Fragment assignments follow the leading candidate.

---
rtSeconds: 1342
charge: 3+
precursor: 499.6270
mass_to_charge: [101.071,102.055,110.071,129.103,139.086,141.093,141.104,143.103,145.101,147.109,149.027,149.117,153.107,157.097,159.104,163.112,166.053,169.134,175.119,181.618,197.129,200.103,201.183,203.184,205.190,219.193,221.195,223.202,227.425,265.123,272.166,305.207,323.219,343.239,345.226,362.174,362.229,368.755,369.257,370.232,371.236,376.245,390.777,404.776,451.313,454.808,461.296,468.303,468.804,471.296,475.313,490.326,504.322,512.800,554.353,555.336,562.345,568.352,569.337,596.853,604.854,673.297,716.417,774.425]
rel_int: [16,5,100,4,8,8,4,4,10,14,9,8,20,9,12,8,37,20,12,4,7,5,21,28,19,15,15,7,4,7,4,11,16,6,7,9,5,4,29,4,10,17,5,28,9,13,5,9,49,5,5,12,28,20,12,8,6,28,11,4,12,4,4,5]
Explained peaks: y1 (166.053), y2 (265.123), y3 (362.174), b1^2+ (369.257), b2^2+ (404.776), b3^2+ (468.804), b4^2+ (504.322), b5^2+ (568.352), y1-64 (102.055), imm Q (101.071)
Top candidate: [iTRAQ8plex]-K[iTRAQ8plex]AQAQPVM[Oxidation] [high]
Monoisotopic mass: 1495.8642 Da | Matched intensity: 28% | Bond coverage: 7 of 7 | Species: Capra hircus

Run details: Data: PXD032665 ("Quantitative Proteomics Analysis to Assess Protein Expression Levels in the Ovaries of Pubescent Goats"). This one is from Capra hircus. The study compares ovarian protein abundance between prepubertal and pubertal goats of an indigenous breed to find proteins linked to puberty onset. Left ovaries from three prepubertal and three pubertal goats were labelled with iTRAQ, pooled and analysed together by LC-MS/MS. Conditions of this sample: strain: Anhui white goat; material: ovary; itraq mix: prepubertal and pubertal ovaries. Digestion was done with trypsin. Analysis was carried out on Q Exactive HF.